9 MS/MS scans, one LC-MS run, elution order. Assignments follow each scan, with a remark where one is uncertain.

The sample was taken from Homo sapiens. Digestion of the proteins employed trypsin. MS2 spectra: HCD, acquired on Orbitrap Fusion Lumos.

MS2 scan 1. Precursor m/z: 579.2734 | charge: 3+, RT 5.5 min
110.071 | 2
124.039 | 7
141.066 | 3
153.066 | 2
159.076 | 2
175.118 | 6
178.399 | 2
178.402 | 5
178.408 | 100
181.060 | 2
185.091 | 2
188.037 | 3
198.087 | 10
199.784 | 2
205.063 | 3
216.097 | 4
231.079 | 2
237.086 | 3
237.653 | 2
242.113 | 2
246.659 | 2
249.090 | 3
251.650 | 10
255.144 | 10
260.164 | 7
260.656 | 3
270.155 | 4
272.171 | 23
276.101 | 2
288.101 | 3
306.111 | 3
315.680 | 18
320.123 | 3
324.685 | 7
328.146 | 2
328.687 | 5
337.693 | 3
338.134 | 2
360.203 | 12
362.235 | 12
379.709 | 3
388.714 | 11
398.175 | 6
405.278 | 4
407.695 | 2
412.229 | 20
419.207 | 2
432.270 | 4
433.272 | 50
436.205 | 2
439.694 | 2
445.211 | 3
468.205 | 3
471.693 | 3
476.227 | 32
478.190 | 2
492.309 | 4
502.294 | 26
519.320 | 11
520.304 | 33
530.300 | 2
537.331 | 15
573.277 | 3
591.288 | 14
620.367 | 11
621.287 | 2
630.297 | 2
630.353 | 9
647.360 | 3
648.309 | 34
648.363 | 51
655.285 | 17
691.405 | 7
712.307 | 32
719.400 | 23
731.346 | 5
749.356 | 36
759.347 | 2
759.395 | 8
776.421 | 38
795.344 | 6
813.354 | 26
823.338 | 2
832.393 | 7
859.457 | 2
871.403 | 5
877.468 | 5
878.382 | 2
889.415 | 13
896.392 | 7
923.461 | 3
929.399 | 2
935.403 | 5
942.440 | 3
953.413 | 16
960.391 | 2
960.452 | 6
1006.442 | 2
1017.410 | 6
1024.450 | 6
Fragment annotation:
y1 175.118
y2 272.171
y5 655.285
y5²⁺ 328.146
y6 712.307
y7 813.354
y8 960.391
y9 1017.410
b1 362.235
b2 433.272
b3 520.304
b4 648.363
b5 719.400
b6 776.421
b7 923.461
y2-NH3 255.144
y7-H2O 795.344
y7-H2O²⁺ 398.175
y8-CH4SO 896.392
y8-H2O²⁺ 471.693
y9-CH4SO 953.413
y10-CH4SO 1024.450
b3-H2O 502.294
b4-H2O 630.353
b6-NH3 759.395
b7-CH4SO 859.457
a2 405.278
a3 492.309
a4 620.367
a5 691.405
internal AS-H2O 141.066
internal AS 159.076
internal SQ-H2O 198.087
internal GM(ox) 205.063
internal SQ 216.097
internal M(ox)T-H2O 231.079
internal M(ox)T 249.090
internal AGM(ox) 276.101
internal GM(ox)T-H2O 288.101
internal GM(ox)T 306.111
Potential peptides: {"(tmtpro)-GASQAGM(ox)TGYGM(diox)PR": "fairly high, 90%"}
Mods: a TMTpro tag on the N-terminus, oxidation on M7 and dioxidation on M12; Calculated mass: 1734.7990 Da; Error: -0.4 ppm; Matched intensity: 50%

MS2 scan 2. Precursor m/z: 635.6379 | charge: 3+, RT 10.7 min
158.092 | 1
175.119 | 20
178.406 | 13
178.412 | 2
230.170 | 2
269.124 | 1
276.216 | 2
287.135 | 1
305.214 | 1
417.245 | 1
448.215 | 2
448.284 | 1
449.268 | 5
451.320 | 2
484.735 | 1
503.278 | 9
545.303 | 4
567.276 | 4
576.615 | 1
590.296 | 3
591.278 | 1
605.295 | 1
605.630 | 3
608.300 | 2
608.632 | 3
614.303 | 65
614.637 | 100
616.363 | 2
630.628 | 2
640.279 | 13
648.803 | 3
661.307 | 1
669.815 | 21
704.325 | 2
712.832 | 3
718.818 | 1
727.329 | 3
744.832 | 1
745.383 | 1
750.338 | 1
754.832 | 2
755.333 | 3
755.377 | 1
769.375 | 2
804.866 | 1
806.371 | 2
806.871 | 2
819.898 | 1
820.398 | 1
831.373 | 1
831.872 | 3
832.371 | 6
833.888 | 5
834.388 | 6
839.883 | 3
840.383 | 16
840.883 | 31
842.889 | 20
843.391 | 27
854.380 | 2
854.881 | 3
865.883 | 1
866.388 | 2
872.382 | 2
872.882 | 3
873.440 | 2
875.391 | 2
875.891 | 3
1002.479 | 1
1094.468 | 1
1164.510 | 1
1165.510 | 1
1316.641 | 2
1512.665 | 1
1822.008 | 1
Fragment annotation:
y1 175.119
y3 417.245
y4 545.303
y6 745.383
y7 873.440
y11²⁺ 669.815
y12²⁺ 727.329
b2 567.276
y1-NH3 158.092
y2-NH3 287.135
y9-NH3 1094.468
y11-NH3²⁺ 661.307
y12-NH3²⁺ 718.818
b2-CH4SO 503.278
b3-CH4SO 616.363
prec-CH4SO³⁺ 614.303
whole tag 305.214
prec-CH4SO³⁺ iso1 614.637
Potential peptides: {"(tmtpro)-M(ox)DLNSEQAEQLER with a sodium ion in place of a proton (+21.982 Da) (unlocalised)": "low, 40%"}

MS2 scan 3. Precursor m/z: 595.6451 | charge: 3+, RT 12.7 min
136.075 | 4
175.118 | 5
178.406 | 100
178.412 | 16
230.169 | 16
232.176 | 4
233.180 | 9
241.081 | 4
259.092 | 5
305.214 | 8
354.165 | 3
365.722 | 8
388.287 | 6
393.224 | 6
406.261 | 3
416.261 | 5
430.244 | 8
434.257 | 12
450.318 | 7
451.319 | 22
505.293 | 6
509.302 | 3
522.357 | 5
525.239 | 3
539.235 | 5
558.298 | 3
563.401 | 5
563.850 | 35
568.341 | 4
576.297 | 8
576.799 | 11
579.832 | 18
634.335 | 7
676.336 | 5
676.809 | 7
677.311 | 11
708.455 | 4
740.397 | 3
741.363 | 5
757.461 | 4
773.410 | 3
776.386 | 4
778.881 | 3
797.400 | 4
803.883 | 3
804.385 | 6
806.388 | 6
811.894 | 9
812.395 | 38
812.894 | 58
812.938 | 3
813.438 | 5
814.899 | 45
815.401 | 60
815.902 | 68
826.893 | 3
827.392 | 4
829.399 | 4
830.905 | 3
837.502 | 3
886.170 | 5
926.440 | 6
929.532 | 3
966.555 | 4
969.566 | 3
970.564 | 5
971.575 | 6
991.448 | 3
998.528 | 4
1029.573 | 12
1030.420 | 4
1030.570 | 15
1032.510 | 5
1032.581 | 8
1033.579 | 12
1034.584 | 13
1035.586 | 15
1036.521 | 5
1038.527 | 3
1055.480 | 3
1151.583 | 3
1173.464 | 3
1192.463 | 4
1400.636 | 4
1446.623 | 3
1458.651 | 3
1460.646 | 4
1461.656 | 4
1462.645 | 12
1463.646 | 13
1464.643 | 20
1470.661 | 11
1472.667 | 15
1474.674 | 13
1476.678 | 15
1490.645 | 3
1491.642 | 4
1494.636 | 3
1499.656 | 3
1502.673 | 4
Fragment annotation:
y1 451.319
y2 522.357
y4 708.455
y5²⁺ 430.244
y7 1151.583
y7²⁺ 576.297
y9²⁺ 676.336
b1 434.257
b2 505.293
b3 634.335
b4 797.400
b5 926.440
a1 406.261
Imm-Y 136.075
whole tag 305.214
y7²⁺ iso1 576.799
Potential peptides: {"(tmtpro)-EAEYEESVAK(tmtpro) and a sodium ion in place of a proton (+21.982 Da), position not fixed by the fragments": "low, 40%"}

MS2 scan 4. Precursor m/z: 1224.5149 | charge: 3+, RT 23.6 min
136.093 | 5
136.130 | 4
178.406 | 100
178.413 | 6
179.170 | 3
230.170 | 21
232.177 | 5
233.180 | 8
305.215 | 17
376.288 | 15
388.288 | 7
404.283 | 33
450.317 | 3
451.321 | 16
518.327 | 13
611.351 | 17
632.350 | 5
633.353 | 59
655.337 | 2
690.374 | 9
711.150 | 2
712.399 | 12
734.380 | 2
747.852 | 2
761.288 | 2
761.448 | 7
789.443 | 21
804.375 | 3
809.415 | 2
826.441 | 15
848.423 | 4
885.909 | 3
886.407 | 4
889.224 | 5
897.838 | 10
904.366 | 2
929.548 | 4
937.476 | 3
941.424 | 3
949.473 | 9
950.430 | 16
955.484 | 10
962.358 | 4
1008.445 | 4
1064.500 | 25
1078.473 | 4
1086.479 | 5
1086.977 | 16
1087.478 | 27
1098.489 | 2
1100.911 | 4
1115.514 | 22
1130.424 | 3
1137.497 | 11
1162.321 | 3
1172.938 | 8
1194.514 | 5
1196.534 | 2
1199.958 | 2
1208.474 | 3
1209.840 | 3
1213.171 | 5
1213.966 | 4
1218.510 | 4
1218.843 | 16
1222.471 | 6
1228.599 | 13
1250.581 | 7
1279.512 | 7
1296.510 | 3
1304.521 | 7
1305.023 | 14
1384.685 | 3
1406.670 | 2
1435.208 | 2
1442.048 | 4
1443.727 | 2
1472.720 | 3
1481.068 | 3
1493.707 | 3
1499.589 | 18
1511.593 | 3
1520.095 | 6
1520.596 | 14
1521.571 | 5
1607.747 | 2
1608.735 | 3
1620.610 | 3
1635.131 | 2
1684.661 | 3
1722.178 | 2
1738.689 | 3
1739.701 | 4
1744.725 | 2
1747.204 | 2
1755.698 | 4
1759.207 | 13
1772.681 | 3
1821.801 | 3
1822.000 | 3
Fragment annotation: no ion series assigned
Potential peptides: no confident match

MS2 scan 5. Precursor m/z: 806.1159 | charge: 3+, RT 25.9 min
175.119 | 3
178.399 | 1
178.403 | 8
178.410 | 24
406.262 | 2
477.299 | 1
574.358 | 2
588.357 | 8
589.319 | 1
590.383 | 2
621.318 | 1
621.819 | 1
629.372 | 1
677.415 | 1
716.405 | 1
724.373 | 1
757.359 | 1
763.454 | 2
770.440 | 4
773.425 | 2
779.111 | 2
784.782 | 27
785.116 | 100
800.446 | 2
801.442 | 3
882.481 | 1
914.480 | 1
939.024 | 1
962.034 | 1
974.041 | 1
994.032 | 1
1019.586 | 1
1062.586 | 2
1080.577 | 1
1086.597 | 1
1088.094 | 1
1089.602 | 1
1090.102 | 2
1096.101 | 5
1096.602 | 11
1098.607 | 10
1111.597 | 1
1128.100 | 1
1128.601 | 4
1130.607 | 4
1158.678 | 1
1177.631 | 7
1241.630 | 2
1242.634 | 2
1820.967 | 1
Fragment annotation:
y1 175.119
y7 629.372
y8 716.405
y13 1241.630
y13²⁺ 621.318
b1 406.262
b2 477.299
b3 590.383
b4 677.415
b9²⁺ 588.357
b18²⁺ 994.032
y12-CH4SO 1080.577
y13-CH4SO 1177.631
y13-CH4SO²⁺ 589.319
b9-NH3 1158.678
prec-CH4SO³⁺ 784.782
prec-NH3³⁺ 800.446
y13²⁺ iso1 621.819
y13 iso1 1242.634
Potential peptides: {"(tmtpro)-TAISLGTARPPPSM(ox)SAAGLAAR": "medium, 75%", "(tmtpro)-TAISLGTARP(ox)PPSMSAAGLAAR": "very low, 10%"}

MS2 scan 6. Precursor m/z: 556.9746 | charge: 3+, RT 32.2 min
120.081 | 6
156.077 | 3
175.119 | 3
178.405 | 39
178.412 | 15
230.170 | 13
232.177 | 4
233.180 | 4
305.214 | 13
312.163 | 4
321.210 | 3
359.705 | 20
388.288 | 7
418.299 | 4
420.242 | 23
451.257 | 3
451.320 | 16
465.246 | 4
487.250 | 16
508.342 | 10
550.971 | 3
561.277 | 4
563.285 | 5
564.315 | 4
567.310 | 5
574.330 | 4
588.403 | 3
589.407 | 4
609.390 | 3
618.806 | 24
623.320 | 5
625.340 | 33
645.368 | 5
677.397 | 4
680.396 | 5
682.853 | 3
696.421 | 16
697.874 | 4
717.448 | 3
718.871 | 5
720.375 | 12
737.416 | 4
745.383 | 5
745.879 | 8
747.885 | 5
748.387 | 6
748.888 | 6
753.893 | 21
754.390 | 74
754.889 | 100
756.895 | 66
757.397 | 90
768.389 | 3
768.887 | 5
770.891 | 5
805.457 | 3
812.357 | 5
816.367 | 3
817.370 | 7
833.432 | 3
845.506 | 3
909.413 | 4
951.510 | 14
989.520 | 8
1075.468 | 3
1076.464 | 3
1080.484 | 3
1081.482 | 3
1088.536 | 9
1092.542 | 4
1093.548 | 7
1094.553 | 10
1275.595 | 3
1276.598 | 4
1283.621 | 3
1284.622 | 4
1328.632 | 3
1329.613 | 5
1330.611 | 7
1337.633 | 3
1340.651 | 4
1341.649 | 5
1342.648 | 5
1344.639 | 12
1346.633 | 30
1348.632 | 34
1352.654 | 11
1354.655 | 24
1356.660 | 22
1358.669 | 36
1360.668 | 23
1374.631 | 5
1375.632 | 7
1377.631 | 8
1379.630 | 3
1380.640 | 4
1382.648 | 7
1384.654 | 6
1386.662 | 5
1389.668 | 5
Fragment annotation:
y1 451.320
y2 508.342
y3 609.390
y4 696.421
y5 833.432
y7 989.520
y9²⁺ 625.340
b1 420.242
b2 567.310
b3 680.396
b4 737.416
prec-H2O³⁺ 550.971
Imm-F 120.081
whole tag 305.214
Potential peptides: {"(tmtpro)-DFIGVDSTGK(tmtpro) with a sodium ion in place of a proton (+21.982 Da); the site is not settled": "low, 40%"}

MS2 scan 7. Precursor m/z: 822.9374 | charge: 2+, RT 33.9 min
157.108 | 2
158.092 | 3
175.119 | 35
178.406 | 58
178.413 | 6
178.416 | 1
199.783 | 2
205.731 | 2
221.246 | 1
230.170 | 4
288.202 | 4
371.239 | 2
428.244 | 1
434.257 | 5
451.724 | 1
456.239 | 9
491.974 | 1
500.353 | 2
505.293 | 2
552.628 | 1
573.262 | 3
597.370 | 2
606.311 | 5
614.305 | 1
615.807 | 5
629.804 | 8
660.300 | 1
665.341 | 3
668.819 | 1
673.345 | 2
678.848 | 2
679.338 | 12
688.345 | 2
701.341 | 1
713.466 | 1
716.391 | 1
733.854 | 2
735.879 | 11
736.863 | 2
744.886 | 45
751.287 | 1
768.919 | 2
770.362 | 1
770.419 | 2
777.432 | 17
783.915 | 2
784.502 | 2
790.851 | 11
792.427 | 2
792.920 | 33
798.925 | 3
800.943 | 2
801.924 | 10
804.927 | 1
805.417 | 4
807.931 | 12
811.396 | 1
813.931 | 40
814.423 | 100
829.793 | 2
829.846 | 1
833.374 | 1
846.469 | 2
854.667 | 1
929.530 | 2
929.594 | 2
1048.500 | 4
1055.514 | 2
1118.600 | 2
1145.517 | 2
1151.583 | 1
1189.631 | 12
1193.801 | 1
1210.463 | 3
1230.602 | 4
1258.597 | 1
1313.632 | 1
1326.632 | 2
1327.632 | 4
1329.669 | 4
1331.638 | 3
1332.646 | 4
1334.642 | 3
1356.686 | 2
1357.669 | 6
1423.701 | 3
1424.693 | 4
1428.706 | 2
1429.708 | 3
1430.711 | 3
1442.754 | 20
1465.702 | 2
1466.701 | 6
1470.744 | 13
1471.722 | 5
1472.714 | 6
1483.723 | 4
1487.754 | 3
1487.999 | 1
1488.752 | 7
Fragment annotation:
y1 175.119
y2 288.202
y4 500.353
y6 713.466
y7 784.502
y10 1118.600
y11 1189.631
b1 456.239
b3 614.305
b4 701.341
b8 1145.517
b9 1258.597
b10 1357.669
b11 1470.744
y1-H2O 157.108
y1-NH3 158.092
y5-NH3 597.370
a1 428.244
a4 673.345
a9 1230.602
a10 1329.669
a11 1442.754
prec-H2O²⁺ 813.931
prec-NH3²⁺ 814.423
Potential peptides: {"(tmtpro)-EASSC(cam)AVNLVLR, carrying a sodium ion in place of a proton (+21.982 Da) at an undetermined site": "fairly high, 90%"}

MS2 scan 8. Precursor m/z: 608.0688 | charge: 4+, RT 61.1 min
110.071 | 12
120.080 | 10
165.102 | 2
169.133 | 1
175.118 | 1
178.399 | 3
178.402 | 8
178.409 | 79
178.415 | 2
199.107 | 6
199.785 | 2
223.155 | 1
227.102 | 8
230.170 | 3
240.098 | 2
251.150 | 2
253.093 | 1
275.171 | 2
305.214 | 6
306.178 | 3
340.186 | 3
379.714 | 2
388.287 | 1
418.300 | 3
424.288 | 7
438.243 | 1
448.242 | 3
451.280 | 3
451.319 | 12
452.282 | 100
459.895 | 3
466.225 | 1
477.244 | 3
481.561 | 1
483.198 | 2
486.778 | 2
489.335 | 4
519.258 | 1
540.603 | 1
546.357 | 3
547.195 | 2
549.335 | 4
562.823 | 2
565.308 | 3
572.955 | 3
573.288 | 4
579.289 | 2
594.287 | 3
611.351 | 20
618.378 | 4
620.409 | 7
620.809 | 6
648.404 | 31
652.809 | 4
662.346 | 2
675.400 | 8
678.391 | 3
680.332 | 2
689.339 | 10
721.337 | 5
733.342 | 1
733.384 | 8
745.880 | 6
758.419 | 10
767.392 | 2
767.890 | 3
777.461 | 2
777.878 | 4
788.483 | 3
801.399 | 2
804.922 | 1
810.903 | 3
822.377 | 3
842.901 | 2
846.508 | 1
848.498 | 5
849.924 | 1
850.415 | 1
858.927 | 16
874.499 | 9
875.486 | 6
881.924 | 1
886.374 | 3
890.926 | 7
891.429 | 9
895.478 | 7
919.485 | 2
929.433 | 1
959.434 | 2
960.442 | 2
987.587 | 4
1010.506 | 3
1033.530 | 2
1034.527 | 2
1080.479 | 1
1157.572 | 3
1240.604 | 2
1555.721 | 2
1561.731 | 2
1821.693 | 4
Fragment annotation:
y1 451.319
y2 611.351
y2²⁺ 306.178
y3 758.419
y3²⁺ 379.714
y4 895.478
y4²⁺ 448.242
y5 1010.506
y6 1157.572
y6²⁺ 579.289
y7²⁺ 652.809
y8²⁺ 721.337
y9²⁺ 777.878
y11²⁺ 890.926
y11³⁺ 594.287
b1 452.282
b2 549.335
b3 648.404
b5 874.499
b6 987.587
b7²⁺ 562.823
b10²⁺ 767.392
y7-CH4SO 1240.604
y7-CH4SO²⁺ 620.809
y8-CH4SO²⁺ 689.339
y9-CH4SO²⁺ 745.880
y11-CH4SO²⁺ 858.927
y11-H2O²⁺ 881.924
a1 424.288
a3 620.409
a5 846.508
internal PE-CO 199.107
internal LH-CO 223.155
internal PE 227.102
internal LH 251.150
internal DH 253.093
internal PEL 340.186
internal PELH 477.244
internal HM(ox)FD 547.195
Imm-H 110.071
Imm-F 120.080
whole tag 305.214
b10²⁺ iso1 767.890
y11²⁺ iso1 891.429
Potential peptides: {"(tmtpro)-FPVPELHM(ox)FDHFC(cam)K(tmtpro) as its M+1 isotope": "high, 99%"}
Mods: a TMTpro tag on the N-terminus, oxidation on M8, carbamidomethylation on C13 and a TMTpro tag on K14; Calculated mass: 2427.2365 Da; Matched intensity: 62%

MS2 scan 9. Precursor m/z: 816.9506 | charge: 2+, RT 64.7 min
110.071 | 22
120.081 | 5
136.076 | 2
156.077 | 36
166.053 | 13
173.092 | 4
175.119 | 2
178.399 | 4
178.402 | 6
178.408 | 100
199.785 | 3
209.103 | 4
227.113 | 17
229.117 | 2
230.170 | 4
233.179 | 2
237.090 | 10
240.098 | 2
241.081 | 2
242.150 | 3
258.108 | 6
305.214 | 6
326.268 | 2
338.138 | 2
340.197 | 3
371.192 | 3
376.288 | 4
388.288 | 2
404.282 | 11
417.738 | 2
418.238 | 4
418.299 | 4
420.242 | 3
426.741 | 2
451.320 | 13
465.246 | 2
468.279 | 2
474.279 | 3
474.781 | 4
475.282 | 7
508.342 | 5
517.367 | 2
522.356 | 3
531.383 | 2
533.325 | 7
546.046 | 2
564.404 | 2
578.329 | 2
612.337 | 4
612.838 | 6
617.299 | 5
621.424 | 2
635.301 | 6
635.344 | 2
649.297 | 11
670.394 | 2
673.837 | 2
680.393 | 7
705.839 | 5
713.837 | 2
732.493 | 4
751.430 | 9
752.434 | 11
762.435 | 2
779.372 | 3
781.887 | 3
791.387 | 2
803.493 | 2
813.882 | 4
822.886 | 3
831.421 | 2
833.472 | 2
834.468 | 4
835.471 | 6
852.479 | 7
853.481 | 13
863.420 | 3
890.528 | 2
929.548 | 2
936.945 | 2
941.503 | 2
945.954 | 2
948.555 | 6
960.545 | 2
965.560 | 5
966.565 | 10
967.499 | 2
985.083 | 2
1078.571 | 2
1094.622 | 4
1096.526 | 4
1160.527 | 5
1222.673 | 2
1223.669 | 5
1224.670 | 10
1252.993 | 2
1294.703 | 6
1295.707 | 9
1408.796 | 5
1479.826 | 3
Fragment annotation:
y1 156.077
y2 227.113
y3 340.197
b1 404.282
b2 533.325
b3 680.393
b4 751.430
b5 852.479
b6 965.560
b8 1222.673
y2-H2O 209.103
b5-H2O 834.468
a1 376.288
internal LQE 371.192
Imm-H 110.071
Imm-F 120.081
whole tag 305.214
Potential peptides: {"(tmtpro)-VEFATLQEALAH": "high, 99%"}
Mods: a TMTpro tag on the N-terminus; Calculated mass: 1631.8844 Da; Error: +1.4 ppm; Matched intensity: 26%